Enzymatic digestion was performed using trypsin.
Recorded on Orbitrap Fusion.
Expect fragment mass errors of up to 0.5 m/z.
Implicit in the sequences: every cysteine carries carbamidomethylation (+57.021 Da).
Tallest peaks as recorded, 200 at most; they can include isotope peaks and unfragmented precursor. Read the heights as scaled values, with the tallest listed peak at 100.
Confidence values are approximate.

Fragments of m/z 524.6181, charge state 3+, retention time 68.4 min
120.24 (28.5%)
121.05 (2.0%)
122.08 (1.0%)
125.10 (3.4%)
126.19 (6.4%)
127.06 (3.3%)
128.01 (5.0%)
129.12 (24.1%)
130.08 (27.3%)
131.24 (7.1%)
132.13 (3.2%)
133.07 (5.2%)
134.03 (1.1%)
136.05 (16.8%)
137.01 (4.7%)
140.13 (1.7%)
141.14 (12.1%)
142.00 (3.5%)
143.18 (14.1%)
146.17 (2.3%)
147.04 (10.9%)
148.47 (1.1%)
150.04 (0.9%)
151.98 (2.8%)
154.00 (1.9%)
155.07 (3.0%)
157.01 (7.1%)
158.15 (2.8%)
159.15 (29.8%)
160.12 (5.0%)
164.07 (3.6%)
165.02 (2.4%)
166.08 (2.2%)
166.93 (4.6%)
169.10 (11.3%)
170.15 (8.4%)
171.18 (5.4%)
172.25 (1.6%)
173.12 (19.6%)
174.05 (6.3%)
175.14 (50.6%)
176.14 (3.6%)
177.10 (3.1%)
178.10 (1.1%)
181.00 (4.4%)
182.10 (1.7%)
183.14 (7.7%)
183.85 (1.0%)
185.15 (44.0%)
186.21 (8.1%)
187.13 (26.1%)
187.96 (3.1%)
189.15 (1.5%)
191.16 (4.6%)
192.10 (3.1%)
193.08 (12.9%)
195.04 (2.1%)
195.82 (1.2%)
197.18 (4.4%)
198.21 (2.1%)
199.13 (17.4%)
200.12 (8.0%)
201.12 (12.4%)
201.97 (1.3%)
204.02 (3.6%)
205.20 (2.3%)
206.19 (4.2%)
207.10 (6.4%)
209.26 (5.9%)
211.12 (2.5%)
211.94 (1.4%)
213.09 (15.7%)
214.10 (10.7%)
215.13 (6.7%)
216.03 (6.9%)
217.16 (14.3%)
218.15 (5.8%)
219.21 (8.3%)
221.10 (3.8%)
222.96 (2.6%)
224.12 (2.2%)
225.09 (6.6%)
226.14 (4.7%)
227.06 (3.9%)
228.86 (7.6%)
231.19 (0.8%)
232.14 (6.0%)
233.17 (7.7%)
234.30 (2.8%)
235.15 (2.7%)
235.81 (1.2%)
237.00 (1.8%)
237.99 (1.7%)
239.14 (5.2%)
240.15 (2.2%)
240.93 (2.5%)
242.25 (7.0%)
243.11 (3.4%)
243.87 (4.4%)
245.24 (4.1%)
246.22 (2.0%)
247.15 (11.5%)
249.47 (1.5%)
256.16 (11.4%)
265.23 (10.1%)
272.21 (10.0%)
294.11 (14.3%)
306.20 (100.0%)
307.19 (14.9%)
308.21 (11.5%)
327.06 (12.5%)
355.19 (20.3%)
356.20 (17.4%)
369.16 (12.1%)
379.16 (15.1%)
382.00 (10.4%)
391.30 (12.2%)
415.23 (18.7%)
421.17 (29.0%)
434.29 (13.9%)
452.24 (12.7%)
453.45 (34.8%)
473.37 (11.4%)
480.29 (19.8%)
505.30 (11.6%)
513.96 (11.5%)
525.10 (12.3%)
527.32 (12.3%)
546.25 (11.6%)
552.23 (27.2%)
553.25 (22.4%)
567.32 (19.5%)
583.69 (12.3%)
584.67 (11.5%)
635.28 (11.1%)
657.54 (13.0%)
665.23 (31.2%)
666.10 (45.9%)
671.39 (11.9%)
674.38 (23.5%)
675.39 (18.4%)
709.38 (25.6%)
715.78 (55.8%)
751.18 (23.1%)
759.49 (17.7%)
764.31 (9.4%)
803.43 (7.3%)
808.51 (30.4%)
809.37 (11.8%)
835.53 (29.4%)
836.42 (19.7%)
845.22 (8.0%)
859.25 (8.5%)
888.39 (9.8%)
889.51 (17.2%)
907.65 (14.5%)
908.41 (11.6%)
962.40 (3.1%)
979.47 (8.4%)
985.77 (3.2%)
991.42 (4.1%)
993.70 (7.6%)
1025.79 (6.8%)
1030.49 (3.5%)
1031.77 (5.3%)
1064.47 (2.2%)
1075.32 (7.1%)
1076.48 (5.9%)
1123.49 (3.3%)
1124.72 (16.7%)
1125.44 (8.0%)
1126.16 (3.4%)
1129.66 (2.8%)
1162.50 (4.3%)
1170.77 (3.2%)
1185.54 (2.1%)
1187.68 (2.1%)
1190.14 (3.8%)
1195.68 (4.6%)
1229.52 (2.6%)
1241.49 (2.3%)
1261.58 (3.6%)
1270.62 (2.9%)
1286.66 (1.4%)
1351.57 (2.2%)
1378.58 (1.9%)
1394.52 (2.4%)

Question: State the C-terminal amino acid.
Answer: Arginine, R.

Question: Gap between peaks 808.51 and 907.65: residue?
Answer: Subtraction gives 99.14, which matches the residue mass of valine (V) (99.07).

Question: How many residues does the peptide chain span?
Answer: Length: 14 residues.

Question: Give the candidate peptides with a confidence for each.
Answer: AAVVRPDVVLMDMR
Match probability: 99%
Other candidates: none

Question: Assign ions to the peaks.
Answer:
175.14,y1+
306.20,y2+
421.17,y3+
552.23,y4+
665.23,y5+
764.31,y6+
666.10,y11++
715.78,y12++
751.18,y13++
143.18,b2+
242.25,b3+
709.38,b7+
355.19,b7++
808.51,b8+
907.65,b9+
125.10,b2-H2O+
480.29,b5-NH3+
889.51,b9-H2O+
567.32,b11-H2O++
809.37,b8+ isotope

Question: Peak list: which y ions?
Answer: y1, y2, y3, y4, y5, y6, y11, y12 and y13.